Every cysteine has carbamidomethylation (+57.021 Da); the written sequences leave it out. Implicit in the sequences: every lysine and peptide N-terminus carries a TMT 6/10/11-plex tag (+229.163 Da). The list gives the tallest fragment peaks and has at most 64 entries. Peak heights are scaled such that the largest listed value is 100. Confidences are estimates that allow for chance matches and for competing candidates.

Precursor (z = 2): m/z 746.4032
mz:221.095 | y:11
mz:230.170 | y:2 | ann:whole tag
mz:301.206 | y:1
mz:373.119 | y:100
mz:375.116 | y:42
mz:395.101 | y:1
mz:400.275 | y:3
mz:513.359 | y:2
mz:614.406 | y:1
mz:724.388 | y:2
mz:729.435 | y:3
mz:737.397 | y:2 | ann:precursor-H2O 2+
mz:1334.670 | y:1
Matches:
1. SQEGVTTLTGGGR 0.60
2. something unlisted 0.40

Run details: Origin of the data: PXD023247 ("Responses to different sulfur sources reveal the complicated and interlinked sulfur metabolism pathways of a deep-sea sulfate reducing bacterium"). Sample: Oceanidesulfovibrio marinus. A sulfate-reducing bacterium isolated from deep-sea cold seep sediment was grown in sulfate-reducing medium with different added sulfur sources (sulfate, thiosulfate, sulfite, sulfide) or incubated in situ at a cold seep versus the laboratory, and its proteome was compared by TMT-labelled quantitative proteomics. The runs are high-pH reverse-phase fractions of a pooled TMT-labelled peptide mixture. Experimental condition: run type: fraction series; strain: CS1; material: cells. Protein digestion was performed with trypsin. Spectra were acquired by HCD fragmentation; the instrument was Q Exactive Plus.